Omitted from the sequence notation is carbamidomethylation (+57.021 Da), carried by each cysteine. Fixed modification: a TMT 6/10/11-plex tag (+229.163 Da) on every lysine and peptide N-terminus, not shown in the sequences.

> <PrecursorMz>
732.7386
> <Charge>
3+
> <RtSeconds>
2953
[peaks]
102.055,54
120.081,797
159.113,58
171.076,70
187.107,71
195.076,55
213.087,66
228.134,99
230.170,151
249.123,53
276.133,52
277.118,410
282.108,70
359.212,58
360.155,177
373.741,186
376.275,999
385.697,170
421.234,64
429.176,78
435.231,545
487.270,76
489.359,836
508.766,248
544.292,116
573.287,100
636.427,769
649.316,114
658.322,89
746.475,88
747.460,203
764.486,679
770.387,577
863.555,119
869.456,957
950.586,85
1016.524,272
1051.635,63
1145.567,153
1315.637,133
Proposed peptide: EQGPEVFETSVQFIK (confidence 0.99)
PTMs: only the fixed ones; Calculated mass: 2195.1880 Da; Precursor error: +2.7 ppm; Explained intensity: 80%; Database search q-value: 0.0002; Order not fixed by the main ion series: P4-E5
Annotated peaks: 376.275 is y1, 869.456 is b6, 489.359 is y2, 120.081 is F immonium, 636.427 is y3, 764.486 is y4, 770.387 is b5, 277.118 is int(FE), 1016.524 is b7, 747.460 is y4-NH3, 1145.567 is b8, 230.170 is intact tag, 1315.637 is b10-H2O, 863.555 is y5, 544.292 is b3, 228.134 is int(VQ), 746.475 is y4-H2O, 950.586 is y6, 487.270 is b2, 187.107 is int(SV), 1051.635 is y7, 159.113 is int(SV-CO), 359.212 is b1, 102.055 is E immonium, 249.123 is int(FE-CO), 276.133 is int(QF)

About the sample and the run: Biological source: Oceanidesulfovibrio marinus. For digestion, trypsin was used. Recorded with HCD fragmentation (instrument: Q Exactive Plus).